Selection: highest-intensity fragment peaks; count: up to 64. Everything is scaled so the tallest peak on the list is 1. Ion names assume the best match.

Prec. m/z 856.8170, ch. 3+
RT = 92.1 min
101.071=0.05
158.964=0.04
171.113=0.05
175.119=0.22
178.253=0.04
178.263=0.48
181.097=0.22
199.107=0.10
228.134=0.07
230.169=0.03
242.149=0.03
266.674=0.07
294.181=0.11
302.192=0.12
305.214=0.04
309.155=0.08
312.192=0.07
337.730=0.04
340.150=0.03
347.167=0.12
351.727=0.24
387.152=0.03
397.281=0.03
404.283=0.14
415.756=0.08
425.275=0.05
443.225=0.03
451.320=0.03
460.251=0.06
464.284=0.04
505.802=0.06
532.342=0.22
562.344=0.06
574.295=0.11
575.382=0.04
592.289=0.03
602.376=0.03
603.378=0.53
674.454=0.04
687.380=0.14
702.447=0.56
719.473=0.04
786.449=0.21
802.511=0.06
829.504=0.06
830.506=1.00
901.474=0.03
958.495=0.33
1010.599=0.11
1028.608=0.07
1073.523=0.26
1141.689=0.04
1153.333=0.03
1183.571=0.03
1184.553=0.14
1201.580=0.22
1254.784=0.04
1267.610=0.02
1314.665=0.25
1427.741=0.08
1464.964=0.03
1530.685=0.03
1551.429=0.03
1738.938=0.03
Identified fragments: 830.506: b5, 702.447: b4, 603.378: b3, 958.495: y9, 1073.523: y10, 1314.665: y12, 1201.580: y11, 181.097: PT-H2O internal, 532.342: b2, 175.119: y1, 786.449: y7, 404.283: b1, 687.380: y6, 1184.553: y11-NH3, 347.167: y3, 294.181: PTL-H2O internal, 1010.599: b7-H2O, 574.295: y5, 199.107: PT internal, 1427.741: y13, 1028.608: b7, 312.192: PTL internal, 228.134: VQ internal, 802.511: a5, 460.251: y4, 171.113: AV internal, 425.275: PTLI internal, 101.071: immonium Q, 674.454: a4, 575.382: a3, 1254.784: b9, 1141.689: b8, 305.214: intact tag, 1183.571: y11-H2O, 242.149: LQ internal, 1738.938: y16, 901.474: y8, 592.289: y11-H2O++, 443.225: y4-NH3, 387.152: DGDV internal
Matches: {"[+304.2071]-VQAVQPTLILQDGDVINLGDR": "secure, 99%"}
Mods: a TMTpro tag on the N-terminus
Elemental formula: C106[13C]7H191N29[15N]2O36
Precursor mass error: +1.9 ppm
Explained intensity: 77%
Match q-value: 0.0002
Protein match: Acyl-coenzyme A thioesterase MBLAC2 (Mblac2, Q8BL86)
Taxon: Mus musculus

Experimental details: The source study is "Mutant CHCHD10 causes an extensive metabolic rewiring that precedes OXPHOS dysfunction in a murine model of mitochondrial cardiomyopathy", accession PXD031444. The sample material stems from Mus musculus. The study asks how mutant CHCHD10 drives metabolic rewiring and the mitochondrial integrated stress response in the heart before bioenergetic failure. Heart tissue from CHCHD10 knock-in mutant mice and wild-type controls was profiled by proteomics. Experimental condition: material: heart. Enzymatic digestion was performed using trypsin. Run on Orbitrap Fusion Lumos, fragmented with HCD.